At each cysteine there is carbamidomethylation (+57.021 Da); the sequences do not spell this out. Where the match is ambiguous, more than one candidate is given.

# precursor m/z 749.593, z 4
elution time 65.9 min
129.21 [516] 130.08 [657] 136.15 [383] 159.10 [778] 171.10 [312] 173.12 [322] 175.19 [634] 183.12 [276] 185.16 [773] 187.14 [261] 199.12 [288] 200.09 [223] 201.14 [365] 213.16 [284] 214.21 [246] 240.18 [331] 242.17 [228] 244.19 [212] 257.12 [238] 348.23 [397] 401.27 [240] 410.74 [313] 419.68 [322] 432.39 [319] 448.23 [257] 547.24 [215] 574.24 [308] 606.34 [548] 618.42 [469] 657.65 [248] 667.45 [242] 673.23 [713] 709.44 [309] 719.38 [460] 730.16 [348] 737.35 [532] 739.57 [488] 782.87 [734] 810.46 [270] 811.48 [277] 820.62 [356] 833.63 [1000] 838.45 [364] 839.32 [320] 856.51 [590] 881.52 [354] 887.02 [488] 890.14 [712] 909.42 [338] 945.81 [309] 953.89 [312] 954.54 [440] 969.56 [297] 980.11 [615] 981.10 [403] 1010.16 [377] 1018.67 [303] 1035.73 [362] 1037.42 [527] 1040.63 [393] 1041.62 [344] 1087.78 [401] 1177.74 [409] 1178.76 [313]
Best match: DRGGYGMTAQWDDDIHHAIHTAVSGER
How sure: 0.99
Formula: C126H187N41O43S
Bonds covered: 16 of 26
Residues whose order the peaks leave open: D1-G3, G4-G6, D12-H16, S24-E26
Marked peaks: imm. Y at 136.15, imm. W at 159.10, y1 at 175.19, a2 at 244.19, y4 at 448.23, y5 at 547.24, b6 at 606.34, y6 at 618.42, y7 at 719.38, b7 at 737.35, a8 or y22-18(3+) at 810.46, b8 at 838.45, y8 at 856.51, y16(2+) at 887.02, y24(3+) at 890.14, b9 at 909.42, y9 at 969.56, y17(2+) at 980.11, b10 at 1037.42, y10 at 1040.63, y11 at 1177.74, y11 M+1 at 1178.76

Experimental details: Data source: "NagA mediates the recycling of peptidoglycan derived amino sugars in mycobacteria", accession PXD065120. The sample originates from Mycolicibacterium smegmatis. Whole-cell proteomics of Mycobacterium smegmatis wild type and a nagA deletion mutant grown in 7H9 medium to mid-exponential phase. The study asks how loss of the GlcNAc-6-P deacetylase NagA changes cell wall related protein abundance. The sample: material: whole cells; medium: Middlebrook 7H9; time: mid-exponential phase (OD600 0.8); genotype: wild type. The protease used was trypsin. Spectrometer: Orbitrap Fusion. Fragment m/z values are accurate only to about 0.5.